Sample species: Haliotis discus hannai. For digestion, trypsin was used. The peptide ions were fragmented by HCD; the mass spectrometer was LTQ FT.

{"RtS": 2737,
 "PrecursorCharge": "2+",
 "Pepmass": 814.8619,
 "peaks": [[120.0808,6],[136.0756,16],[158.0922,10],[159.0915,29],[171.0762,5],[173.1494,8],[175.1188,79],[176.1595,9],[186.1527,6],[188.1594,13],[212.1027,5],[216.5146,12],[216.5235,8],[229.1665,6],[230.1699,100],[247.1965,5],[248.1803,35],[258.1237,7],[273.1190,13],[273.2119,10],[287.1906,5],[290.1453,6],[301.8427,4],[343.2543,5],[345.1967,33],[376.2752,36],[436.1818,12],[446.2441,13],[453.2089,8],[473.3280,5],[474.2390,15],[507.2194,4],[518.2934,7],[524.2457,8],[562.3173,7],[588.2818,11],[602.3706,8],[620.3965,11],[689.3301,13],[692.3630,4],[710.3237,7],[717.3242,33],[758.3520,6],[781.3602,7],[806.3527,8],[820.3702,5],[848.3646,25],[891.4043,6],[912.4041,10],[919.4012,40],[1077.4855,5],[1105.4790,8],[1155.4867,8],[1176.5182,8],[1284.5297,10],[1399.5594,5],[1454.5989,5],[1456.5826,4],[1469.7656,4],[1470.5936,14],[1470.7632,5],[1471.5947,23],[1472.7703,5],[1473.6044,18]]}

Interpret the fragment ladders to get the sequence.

Precursor m/z 814.8619, charge 2+, neutral mass 1627.709 Da.

y ladder (C-terminus first), start = water + proton (19.018):
y1 175.1188: +156.1010 = R
y2 290.1453: +115.0265 = D
y3 453.2089: +163.0636 = Y
y4 524.2457: +71.0368 = A
y5 710.3237: +186.0780 = W
y6 781.3602: +71.0365 = A
y7 912.4041: +131.0439 = M
y9 1155.4867: +243.0826 = possibly D + Q, or E + N, or G + W (order not shown)
y10 1284.5297: +129.0430 = E
The last y ion falls 344.19 short of MH+, which corresponds to D with the terminal +229.16

b-ion ladder, read starting at the N-terminus, from a single proton (1.007):
b1 345.1967: +344.1894 = D with the terminal +229.16
b2 474.2390: +129.0423 = E
b3 588.2818: +114.0428 = N
b4 717.3242: +129.0424 = E
b5 848.3646: +131.0404 = M
b6 919.4012: +71.0366 = A
b7 1105.4790: +186.0778 = W
b8 1176.5182: +71.0392 = A
b10 1454.5989: +278.0807 = possibly D + Y, or M + M(+15.99) (order not shown)
Beyond the last b ion, up to the whole peptide (MH+, less water): 156.11 = R

[TMT6plex]-DENEMAWAYDR is the matched peptide, and its calculated mass is 1627.714 Da.

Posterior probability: 0.99
Fragment annotation:
  136.0756 Y immonium
  158.0922 y(1)-NH3
  159.0915 W immonium
  175.1188 y(1)
  230.1699 tag ion
  258.1237 internal-AW
  273.1190 y(2)-NH3
  290.1453 y(2)
  345.1967 b(1)
  436.1818 y(3)-NH3
  446.2441 a(2)
  453.2089 y(3)
  474.2390 b(2)
  507.2194 y(4)-NH3
  524.2457 y(4)
  588.2818 b(3)
  689.3301 a(4)
  710.3237 y(5)
  717.3242 b(4)
  781.3602 y(6)
  806.3527 parent-NH3²⁺
  820.3702 a(5)
  848.3646 b(5)
  891.4043 a(6)
  912.4041 y(7)
  919.4012 b(6)
  1077.4855 a(7)
  1105.4790 b(7)
  1155.4867 y(9)
  1176.5182 b(8)
  1284.5297 y(10)
  1454.5989 b(10)